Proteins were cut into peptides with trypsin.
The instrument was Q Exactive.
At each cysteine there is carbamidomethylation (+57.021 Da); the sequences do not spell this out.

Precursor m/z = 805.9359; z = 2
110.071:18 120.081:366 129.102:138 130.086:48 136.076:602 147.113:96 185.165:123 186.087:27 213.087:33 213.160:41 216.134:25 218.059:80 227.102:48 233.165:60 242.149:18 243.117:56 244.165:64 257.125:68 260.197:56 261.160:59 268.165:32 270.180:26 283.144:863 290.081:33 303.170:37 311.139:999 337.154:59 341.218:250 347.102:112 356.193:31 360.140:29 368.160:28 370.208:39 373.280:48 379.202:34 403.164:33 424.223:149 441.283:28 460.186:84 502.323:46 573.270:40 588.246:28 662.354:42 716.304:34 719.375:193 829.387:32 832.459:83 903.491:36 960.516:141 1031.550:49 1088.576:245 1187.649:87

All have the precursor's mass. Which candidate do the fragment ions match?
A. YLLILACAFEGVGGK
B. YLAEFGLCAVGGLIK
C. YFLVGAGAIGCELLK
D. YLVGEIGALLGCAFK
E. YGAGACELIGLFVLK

C: YFLVGAGAIGCELLK. In terms of matched b and y ions, the counts are 2 for A, 3 for B, 14 for C, 1 for D and 2 for E.

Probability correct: 0.99
Interpreted peaks: imm. F at 120.081, y1-H2O at 129.102, y1-NH3 at 130.086, imm. Y at 136.076, y1 at 147.113, internal LV-CO at 185.165, internal GAG at 186.087, internal LV at 213.160, internal GC at 218.059, internal FL-CO at 233.165, internal GAI at 242.149, internal GAGA at 257.125, y2 at 260.197, internal FL at 261.160, internal LVG at 270.180, a2 at 283.144, internal CE at 290.081, b2 at 311.139, internal LVGA at 341.218, internal GCE at 347.102, y3 at 373.280, internal CEL at 403.164, b3 at 424.223, internal IGCE at 460.186, y4 at 502.323, y5 at 662.354, y6 at 719.375, y7 at 832.459, y8 at 903.491, y9 at 960.516, y10 at 1031.550, y11 at 1088.576, y12 at 1187.649